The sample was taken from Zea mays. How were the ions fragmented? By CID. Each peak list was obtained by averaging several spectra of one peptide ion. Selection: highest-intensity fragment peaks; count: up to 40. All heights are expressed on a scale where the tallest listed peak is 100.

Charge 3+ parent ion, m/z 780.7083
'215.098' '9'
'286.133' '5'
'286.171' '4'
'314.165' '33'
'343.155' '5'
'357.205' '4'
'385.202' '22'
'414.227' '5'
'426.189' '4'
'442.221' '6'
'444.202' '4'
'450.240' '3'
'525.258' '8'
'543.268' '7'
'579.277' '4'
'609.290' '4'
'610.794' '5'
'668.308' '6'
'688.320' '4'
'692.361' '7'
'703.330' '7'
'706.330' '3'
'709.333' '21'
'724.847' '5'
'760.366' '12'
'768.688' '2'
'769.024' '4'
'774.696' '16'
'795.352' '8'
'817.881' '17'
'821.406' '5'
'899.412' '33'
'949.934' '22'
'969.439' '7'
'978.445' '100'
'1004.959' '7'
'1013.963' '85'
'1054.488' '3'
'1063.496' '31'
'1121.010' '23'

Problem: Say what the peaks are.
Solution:
  450.240 y3 +FQR
  579.277 y4 +E
  692.361 y5 +L
  821.406 y6 +E
  610.794 y9(2+) +RNE
  668.308 y10(2+) +D
  724.847 y11(2+) +L
  817.881 y13(2+) +DA
  899.412 y14(2+) +Y
  949.934 y15(2+) +T
  978.445 y16(2+) +G
  1013.963 y17(2+) +A
  1063.496 y18(2+) +V
  709.333 y18(3+)
  1121.010 y19(2+) +D
  215.098 b2 +VD
  314.165 b3 +V
  385.202 b4 +A
  442.221 b5 +G
  543.268 b6 +T
  706.330 b7 +Y
  969.439 y16-H2O(2+)
  1004.959 y17-H2O(2+)
  1054.488 y18-H2O(2+)
  525.258 b6-H2O
  688.320 b7-H2O
  286.171 a3
  357.205 a4
  414.227 a5
  774.696 precursor-H2O(3+)
  286.133 int DVA
  343.155 int DVAG

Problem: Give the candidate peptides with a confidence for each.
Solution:
  VDVAGTYDALDRNEELEFQR 0.99